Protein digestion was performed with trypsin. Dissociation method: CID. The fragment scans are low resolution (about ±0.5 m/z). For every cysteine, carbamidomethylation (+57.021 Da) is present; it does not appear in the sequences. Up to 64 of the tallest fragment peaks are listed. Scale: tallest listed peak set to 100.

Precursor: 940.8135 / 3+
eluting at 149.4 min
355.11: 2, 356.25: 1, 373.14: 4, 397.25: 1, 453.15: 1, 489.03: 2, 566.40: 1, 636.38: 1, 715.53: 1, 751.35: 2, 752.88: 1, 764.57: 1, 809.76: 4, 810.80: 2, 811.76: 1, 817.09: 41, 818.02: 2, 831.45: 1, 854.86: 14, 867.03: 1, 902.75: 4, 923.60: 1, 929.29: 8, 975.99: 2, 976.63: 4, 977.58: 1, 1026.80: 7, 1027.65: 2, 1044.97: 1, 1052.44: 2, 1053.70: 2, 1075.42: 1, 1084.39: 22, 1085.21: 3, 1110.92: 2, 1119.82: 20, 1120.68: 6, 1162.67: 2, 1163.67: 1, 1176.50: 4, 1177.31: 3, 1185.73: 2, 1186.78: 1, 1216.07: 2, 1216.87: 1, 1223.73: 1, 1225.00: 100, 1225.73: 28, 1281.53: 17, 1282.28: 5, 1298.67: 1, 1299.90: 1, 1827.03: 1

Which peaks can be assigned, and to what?
b3+ 373.14, y15++ 809.76, y23+++ 817.09, y24+++ 854.86, y17++ 902.75, y8+ 976.63, y8+ iso1 977.58, y19++ 1026.80, y20++ 1084.39, y21++ 1119.82, y10+ 1162.67, y10+ iso1 1163.67, y22++ 1176.50, b11-H2O+ 1185.73, b11-H2O+ iso1 1186.78, y23++ or b23++ 1225.00, y24++ 1281.53

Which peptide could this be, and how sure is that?
QMLPLADTFADIGATIADNFQTNKPK
Certainty: 99%

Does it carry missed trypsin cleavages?
It has none.

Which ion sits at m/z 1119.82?
m/z 1119.82 = y21++; the last 21 residues (ADTFADIGATIADNFQTNKPK), charge 2+.

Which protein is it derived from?
Phosphopentomutase (drm, P46353), residues 359 to 384.

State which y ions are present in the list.
y8, y10, y15, y17, y19, y20, y21, y22, y23 and y24.